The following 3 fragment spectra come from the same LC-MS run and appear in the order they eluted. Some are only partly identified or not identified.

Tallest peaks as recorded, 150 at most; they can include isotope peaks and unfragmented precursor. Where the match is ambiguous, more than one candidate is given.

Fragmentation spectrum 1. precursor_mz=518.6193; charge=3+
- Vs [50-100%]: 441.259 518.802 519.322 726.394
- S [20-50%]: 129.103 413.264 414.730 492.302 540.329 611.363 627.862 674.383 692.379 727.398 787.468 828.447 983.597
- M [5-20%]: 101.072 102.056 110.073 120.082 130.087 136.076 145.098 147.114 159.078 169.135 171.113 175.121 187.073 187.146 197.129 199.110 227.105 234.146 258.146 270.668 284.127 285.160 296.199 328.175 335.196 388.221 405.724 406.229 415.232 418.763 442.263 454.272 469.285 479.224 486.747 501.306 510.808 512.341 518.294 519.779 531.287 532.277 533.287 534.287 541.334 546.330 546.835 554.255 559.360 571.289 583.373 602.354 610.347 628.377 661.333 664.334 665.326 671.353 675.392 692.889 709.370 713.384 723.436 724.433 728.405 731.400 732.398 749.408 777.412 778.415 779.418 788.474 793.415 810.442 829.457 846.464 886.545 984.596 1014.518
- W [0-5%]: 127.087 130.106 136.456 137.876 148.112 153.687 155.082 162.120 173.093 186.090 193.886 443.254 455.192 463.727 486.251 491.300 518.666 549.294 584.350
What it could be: not identified
Measured neutral mass: 1552.836 Da

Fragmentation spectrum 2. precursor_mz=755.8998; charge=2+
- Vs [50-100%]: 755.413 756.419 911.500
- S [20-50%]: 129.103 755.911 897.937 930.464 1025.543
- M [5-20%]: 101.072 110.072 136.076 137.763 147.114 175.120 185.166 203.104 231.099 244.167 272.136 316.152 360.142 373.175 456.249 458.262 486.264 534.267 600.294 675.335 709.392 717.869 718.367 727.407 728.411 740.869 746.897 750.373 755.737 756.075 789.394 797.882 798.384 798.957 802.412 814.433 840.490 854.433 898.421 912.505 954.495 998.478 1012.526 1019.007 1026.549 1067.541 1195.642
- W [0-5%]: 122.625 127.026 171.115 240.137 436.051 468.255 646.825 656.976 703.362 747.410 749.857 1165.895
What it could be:
* SDLGLNPSSD(-h2o)GVVIR, low, 45%
* SDLGLNPSS(-h2o)DGVVIR, very low, 35%
The fragments leave the site open.
Measured neutral mass: 1509.785 Da
Fragment matches (best match): 175.120 (y1 +R) | 727.407 (y7) | 814.433 (y8 +S) | 911.500 (y9 +P) | 456.249 (y9^2) | 1025.543 (y10 +N) | 1195.642 (y12 +GL) | 316.152 (b3 +SDL) | 373.175 (b4 +G) | 486.264 (b5 +L) | 600.294 (b6 +N) | 709.392 (y7-18) | 703.362 (y14-18^2) | 468.255 (b5-18) | 458.262 (a5) | 746.897 (precursor-18^2) | 728.411 (y7 isotope) | 912.505 (y9 isotope) | 1026.549 (y10 isotope)

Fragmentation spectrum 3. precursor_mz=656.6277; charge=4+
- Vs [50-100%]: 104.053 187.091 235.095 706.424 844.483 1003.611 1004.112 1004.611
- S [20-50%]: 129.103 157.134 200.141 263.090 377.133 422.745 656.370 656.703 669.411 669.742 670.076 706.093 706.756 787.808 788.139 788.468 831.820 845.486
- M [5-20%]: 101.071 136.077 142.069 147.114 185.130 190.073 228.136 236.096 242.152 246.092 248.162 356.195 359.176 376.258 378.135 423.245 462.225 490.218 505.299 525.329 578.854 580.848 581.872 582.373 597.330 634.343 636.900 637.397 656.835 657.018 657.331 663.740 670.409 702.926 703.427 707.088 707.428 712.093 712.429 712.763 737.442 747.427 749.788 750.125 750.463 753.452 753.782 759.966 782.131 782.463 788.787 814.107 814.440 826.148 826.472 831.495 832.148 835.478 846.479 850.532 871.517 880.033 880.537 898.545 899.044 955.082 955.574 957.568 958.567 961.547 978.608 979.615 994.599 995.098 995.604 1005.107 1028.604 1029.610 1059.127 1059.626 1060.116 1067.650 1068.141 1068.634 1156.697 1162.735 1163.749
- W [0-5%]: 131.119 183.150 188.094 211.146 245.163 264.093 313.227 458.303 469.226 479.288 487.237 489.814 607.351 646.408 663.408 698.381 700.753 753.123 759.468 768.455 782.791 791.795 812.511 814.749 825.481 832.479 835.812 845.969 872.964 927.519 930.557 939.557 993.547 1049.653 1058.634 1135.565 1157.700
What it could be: unassigned
Measured neutral mass: 2622.482 Da

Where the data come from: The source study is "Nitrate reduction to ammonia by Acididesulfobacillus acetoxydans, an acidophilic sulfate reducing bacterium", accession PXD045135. The analysed material came from Acididesulfobacillus acetoxydans. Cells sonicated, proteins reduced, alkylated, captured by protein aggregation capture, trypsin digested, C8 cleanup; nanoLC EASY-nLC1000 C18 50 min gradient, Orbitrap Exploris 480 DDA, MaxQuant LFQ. Sample details: strain: DSM 29876; material: cells; medium: anoxic basal medium with glycerol and yeast extract; time: mid-exponential phase; treatment: sulfate as electron acceptor (20 mM sulfate). Peptides were generated by digestion with trypsin. Setup: Orbitrap Exploris 480, HCD.